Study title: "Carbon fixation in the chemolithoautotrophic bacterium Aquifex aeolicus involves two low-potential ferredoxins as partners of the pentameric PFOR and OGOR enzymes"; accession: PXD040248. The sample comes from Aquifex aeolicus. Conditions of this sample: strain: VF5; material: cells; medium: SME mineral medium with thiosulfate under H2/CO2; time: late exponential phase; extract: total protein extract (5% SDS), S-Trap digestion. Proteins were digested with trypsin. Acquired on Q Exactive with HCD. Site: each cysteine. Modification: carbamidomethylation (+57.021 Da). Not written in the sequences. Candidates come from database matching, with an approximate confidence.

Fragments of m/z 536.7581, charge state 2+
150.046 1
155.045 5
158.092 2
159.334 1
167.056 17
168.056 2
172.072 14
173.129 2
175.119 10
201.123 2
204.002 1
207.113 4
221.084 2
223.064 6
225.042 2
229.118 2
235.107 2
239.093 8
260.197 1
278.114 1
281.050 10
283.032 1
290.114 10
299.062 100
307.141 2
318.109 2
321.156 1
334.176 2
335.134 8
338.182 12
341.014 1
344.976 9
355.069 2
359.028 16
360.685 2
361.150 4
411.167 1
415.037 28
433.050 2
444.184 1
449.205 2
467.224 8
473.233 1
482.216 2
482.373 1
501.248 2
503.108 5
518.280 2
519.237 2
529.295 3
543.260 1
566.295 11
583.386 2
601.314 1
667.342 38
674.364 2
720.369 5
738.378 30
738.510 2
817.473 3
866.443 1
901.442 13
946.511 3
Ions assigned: y1 at 175.12 | y2 at 338.18 | y3 at 467.22 | y4 at 566.30 | y5 at 667.34 | y5^2 at 334.18 | y6 at 738.38 | y7 at 901.44 | b2 at 172.07 | b3 at 335.13 | y1-17 at 158.09 | y2-17 at 321.16 | y6-18 at 720.37 | y6-18^2 at 360.69 | b2-17 at 155.05 | b3-17 at 318.11 | a3 at 307.14
ID: GNYATVEYR
Match probability: 0.99
PTMs: none; Formula: C47H69N13O16; Calculated monoisotopic mass: 1071.4985 Da; Share of listed intensity explained: 37%; Bond coverage: 7 of 8; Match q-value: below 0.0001; Protein match: Probable 2,3-bisphosphoglycerate-independent phosphoglycerate mutase (apgM, O66820); Measured neutral mass: 1071.502 Da; Residues whose order the peaks leave open: G1-N2